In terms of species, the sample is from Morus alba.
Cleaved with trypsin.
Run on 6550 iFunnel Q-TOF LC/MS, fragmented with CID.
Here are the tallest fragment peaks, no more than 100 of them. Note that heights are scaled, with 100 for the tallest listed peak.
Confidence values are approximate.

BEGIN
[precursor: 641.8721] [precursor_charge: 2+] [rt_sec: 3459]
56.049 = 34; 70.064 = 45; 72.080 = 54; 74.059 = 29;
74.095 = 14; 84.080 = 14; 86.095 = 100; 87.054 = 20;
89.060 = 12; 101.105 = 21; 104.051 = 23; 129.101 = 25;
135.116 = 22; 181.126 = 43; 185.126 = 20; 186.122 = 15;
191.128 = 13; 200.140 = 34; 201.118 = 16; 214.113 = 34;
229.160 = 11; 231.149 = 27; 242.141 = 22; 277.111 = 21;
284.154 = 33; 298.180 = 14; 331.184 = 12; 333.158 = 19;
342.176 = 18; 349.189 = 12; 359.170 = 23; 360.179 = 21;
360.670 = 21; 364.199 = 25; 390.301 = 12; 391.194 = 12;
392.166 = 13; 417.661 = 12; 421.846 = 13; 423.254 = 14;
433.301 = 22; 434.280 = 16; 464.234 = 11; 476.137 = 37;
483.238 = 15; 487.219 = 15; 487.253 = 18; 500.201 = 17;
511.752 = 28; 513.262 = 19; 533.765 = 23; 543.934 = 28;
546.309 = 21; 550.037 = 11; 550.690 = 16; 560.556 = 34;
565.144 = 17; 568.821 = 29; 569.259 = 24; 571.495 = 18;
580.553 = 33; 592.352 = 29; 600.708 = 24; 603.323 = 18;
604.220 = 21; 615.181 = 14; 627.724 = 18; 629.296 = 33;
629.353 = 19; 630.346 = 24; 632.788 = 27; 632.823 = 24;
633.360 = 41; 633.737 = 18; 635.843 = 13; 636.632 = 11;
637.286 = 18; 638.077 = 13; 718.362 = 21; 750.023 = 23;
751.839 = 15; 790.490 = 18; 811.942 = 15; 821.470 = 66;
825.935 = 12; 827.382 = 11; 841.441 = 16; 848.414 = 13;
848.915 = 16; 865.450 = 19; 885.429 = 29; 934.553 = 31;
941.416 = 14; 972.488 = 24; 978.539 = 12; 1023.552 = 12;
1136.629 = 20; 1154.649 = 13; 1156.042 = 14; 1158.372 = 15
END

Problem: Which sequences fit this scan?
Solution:
* KGYIPLSTYLK (0.99)

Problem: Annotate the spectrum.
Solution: 70.064 (imm P), 74.059 (imm T), 84.080 (imm K-NH3), 86.095 (imm L/I), 129.101 (y1-H2O), 186.122 (b2), 349.189 (b3), 423.254 (y3), 568.821 (b10^2+), 633.360 (precursor-NH3^2+), 821.470 (y7), 934.553 (y8), 1023.552 (b9), 1136.629 (b10), 1154.649 (y10)

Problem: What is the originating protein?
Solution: 60S ribosomal protein L21-2 (L484_007317, W9RQ16, Morus notabilis), residues 22 to 32.

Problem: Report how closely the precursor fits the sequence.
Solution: Computed m/z 641.8739, giving -2.8 ppm error.

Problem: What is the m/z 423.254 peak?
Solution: m/z: 423.254 | Ion: y3 | Description: the last 3 residues (YLK), charge 1+